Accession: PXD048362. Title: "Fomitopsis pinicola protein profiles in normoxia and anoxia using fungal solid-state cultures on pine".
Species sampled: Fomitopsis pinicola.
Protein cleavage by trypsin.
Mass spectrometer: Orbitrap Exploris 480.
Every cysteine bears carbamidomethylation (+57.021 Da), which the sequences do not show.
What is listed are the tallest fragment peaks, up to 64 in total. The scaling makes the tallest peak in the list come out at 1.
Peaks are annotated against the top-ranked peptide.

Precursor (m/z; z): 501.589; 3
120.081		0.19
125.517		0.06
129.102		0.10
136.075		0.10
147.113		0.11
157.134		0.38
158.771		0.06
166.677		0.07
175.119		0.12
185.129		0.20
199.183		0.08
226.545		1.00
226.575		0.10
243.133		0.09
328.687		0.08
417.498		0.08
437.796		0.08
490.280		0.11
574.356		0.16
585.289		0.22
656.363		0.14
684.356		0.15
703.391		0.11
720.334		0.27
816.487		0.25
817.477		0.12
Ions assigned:
175.12,y1 +R
490.28,y4 +AML
720.33,y6 +DD
585.29,b4
684.36,b5 +V
656.36,a5
Putative IDs:
1. RQWNVVDDAMLR | very likely, 90%
Molecular formula: C64H103N21O19S
Calculated monoisotopic mass: 1501.7460 Da
Share of listed intensity explained: 23%
Backbone bonds with an ion: 5 of 11
Protein match: 1,4-alpha-glucan-branching enzyme (FOMPIDRAFT_61895, S8F0M0)
Location: 548-559
Residues the ladder does not order: R1-N4, A9-L11